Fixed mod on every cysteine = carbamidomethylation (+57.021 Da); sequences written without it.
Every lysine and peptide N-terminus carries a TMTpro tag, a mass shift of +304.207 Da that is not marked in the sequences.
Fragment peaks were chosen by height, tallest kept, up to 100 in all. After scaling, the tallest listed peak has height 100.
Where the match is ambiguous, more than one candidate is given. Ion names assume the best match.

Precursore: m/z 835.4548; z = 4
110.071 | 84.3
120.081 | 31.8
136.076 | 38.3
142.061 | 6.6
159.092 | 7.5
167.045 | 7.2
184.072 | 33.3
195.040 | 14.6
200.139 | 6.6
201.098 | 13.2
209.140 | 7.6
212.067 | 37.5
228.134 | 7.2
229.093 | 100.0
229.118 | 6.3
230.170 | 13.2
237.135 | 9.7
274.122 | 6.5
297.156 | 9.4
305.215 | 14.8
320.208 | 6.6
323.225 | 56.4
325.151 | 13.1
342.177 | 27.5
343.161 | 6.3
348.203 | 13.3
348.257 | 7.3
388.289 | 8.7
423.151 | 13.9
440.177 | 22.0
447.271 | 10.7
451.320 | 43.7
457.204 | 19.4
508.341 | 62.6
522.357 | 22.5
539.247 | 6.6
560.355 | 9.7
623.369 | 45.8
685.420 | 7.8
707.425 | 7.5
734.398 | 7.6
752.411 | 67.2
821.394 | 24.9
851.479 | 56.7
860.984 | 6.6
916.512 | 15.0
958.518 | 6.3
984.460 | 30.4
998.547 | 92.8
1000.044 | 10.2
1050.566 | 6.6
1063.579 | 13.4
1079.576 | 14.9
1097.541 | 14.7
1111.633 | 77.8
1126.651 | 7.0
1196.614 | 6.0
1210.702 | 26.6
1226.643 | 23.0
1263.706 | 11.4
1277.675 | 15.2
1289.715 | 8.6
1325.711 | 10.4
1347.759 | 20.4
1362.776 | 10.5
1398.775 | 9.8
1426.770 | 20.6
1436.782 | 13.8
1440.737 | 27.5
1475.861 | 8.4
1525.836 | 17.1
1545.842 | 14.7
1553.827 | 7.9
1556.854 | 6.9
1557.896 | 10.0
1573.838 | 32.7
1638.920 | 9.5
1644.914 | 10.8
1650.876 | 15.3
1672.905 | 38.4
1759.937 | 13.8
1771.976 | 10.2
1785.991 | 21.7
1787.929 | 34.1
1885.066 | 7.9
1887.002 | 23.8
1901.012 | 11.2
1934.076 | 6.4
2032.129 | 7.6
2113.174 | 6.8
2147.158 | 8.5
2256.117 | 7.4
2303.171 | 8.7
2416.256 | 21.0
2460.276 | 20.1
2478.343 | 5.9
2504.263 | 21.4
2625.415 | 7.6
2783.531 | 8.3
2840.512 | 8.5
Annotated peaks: 451.320: y1 +K, 508.341: y2 +G, 623.369: y3 +D, 752.411: y4 +E, 851.479: y5 +V, 998.547: y6 +F, 1111.633: y7 +L, 1210.702: y8 +V, 1347.759: y9 +H, 1557.896: y11 +PL, 860.984: y12²⁺ +Y, 734.398: y4-H2O, 343.161: int NID, 348.203: int PLH, 447.271: int PLHV, 560.355: int PLHVL, 707.425: int PLHVLF, 110.071: immonium H, 120.081: immonium F, 136.076: immonium Y, 305.215: tag ion
Putative peptide: NNIDVFYFSTLYPLHVLFVEDGK
Confidence: near certain
Formula: C147[13C]14H238N30[15N]4O42
Calculated monoisotopic mass: 3337.7884 Da
Intensity explained: 38%
Bond coverage: 11 of 22
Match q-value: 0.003
Precursor neutral mass: 3337.790 Da
Residues the ladder does not order: N1-L11, P13-L14

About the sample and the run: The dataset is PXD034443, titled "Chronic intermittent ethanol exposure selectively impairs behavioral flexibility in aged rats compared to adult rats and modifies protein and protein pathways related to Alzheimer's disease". This one is from Rattus norvegicus. Conditions of this sample: material: hippocampus; time: young adult (8 weeks old at start); tmt mix: ethanol gavage and water gavage rats; fraction: 18. Protease: trypsin. Recorded on Q Exactive HF.